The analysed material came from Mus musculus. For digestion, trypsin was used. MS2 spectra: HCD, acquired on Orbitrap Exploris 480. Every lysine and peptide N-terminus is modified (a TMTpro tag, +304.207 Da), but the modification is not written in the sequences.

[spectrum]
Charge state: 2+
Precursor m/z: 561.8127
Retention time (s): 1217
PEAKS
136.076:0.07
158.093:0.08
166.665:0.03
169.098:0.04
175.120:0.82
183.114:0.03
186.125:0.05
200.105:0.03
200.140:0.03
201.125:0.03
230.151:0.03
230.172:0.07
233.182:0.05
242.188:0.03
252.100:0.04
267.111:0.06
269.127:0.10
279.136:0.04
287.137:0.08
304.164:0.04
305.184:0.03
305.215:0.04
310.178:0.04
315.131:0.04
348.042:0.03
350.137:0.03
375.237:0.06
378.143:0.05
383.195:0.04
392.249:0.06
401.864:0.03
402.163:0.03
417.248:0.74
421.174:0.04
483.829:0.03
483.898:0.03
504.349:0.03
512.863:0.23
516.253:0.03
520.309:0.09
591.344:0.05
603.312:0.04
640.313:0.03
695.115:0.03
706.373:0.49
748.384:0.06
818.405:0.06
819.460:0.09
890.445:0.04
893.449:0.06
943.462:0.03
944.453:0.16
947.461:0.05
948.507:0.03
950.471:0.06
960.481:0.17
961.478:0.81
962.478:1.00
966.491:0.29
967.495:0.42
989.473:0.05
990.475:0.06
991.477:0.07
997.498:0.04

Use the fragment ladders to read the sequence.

Precursor m/z = 561.8127, charge = 2+, neutral mass = 1121.611 Da.

Reading from the C-terminal end, the y series starts at water plus a proton (19.018):
y1 175.120: +156.102 = R
y2 304.164: +129.044 = E
y3 417.248: +113.084 = L/I
y(n) 603.312: +186.064 = a gap consistent with W, or A + D, or E + G
Whole peptide (MH+) minus the last y ion: 519.31 = a gap consistent with N + T, or Q + S, after taking off the terminal +304.21

b series, read from the N-terminus, starting from a proton (1.007):
b1 392.249: +391.242 = S with the terminal +304.21
b2 520.309: +128.060 = Q
b3 591.344: +71.035 = A
b4 706.373: +115.029 = D
b5 819.460: +113.087 = L/I
b6 948.507: +129.047 = E
MH+ - H2O - last b ion: 156.10 = R

Match = SQADIER, mass (calc.) = 1121.600 Da. Telling L from I takes more than these masses.

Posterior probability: 0.98
Peak identities: 175.120 (y1), 304.164 (y2), 417.248 (y3), 603.312 (y5), 392.249 (b1), 520.309 (b2), 591.344 (b3), 706.373 (b4), 819.460 (b5), 948.507 (b6), 158.093 (y1-NH3), 287.137 (y2-NH3), 315.131 (internal QAD), 305.215 (intact tag)